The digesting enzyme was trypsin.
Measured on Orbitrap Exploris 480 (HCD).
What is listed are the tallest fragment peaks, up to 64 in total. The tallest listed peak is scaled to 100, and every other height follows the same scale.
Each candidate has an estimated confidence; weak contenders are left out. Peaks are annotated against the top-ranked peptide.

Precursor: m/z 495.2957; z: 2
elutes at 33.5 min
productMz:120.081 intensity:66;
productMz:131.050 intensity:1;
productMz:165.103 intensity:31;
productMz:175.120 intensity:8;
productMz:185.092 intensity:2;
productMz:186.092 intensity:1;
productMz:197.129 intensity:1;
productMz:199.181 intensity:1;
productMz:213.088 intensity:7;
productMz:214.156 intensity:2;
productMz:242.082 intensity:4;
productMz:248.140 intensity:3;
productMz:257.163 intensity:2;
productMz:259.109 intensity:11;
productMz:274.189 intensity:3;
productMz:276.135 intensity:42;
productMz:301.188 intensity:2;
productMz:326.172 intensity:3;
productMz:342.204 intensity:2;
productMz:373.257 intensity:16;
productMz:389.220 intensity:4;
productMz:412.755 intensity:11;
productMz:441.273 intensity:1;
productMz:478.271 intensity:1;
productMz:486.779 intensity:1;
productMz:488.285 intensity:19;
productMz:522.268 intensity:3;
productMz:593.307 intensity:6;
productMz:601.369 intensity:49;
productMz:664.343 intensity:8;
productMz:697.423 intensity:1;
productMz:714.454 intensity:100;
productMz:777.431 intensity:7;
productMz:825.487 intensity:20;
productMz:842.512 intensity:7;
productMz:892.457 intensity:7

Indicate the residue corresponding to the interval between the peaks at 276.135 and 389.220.
A difference of 113.085 is observed; it matches leucine or isoleucine (L/I), residue mass 113.084.

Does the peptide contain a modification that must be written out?
No modification to report.

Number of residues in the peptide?
Peptide length = 8 residues.

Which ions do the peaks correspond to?
* 175.12 = y1 +R
* 274.19 = y2 +V
* 373.26 = y3 +V
* 488.29 = y4 +D
* 601.37 = y5 +L
* 301.19 = y5++
* 714.45 = y6 +I
* 842.51 = y7 +Q
* 276.14 = b2 +FQ
* 389.22 = b3 +I
* 257.16 = y2-NH3
* 697.42 = y6-NH3
* 825.49 = y7-NH3
* 412.76 = y7-H2O++
* 259.11 = b2-NH3
* 248.14 = a2
* 486.78 = p-NH3++
* 342.20 = int(ILD)
* 441.27 = int(ILDV)
* 120.08 = imm. F

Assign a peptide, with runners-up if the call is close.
{"FQILDVVR": 0.99}

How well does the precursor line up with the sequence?
The theoretical value, m/z 495.2926, yields a relative error of +6.3 ppm.

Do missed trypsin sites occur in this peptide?
Zero missed sites.